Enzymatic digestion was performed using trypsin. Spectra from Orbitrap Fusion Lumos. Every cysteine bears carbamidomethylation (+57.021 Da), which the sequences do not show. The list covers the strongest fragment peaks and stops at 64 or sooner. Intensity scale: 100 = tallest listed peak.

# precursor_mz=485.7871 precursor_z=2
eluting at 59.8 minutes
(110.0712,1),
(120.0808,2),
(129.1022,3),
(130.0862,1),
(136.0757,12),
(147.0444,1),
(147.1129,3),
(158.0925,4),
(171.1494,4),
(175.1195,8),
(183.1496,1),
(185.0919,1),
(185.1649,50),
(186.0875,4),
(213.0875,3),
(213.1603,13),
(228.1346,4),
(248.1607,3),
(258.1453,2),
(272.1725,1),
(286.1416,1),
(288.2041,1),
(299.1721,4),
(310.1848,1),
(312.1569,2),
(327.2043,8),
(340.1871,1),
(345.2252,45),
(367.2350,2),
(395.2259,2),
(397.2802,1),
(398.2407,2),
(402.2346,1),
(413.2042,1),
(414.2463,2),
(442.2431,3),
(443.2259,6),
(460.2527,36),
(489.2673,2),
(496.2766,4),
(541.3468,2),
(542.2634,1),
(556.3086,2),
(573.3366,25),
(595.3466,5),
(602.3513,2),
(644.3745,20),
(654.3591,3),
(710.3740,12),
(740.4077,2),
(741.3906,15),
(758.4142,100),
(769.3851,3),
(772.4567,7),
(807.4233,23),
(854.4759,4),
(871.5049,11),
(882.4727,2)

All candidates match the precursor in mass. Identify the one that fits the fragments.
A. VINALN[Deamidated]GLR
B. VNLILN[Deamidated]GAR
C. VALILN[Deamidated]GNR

A = VINALN[Deamidated]GLR. Matches among the b and y ions: 11 for A, 4 for B and 3 for C.

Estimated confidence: 99%
Peak identities: 175.1195 y1+ +R, 288.2041 y2+ +L, 345.2252 y3+ +G, 460.2527 y4+ +N[Deamidated], 573.3366 y5+ +L, 644.3745 y6+ +A, 758.4142 y7+ +N, 871.5049 y8+ +I, 213.1603 b2+ +VI, 327.2043 b3+ +N, 398.2407 b4+ +A, 158.0925 y1-NH3+, 442.2431 y4-H2O+, 443.2259 y4-NH3+, 556.3086 y5-NH3+, 741.3906 y7-NH3+, 854.4759 y8-NH3+, 185.1649 a2+, 186.0875 internal NA, 228.1346 internal IN, 286.1416 internal LN[Deamidated]G, 299.1721 internal INA